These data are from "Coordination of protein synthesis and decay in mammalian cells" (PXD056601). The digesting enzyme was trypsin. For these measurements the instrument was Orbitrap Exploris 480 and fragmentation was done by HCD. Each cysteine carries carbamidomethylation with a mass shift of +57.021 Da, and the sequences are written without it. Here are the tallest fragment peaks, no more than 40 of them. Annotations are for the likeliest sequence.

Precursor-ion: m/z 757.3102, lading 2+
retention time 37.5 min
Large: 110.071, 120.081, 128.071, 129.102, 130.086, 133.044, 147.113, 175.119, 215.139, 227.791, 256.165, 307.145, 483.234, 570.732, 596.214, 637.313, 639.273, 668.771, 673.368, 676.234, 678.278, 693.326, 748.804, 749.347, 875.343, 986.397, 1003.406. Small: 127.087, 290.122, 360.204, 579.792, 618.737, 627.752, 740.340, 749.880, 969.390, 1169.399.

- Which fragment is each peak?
  y1 147.11
y2 307.15
y7 875.34
y8 1003.41
y9 2+ 570.73
y11 2+ 627.75
y12 2+ 678.28
y1-H2O 129.10
y1-NH3 130.09
y2-NH3 290.12
precursor-NH3 2+ 748.80
immonium H 110.07
immonium F 120.08
immonium C(cam) 133.04

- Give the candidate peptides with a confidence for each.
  {"ASTGGHQSSCSFCK": 0.99}

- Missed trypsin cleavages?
  Zero.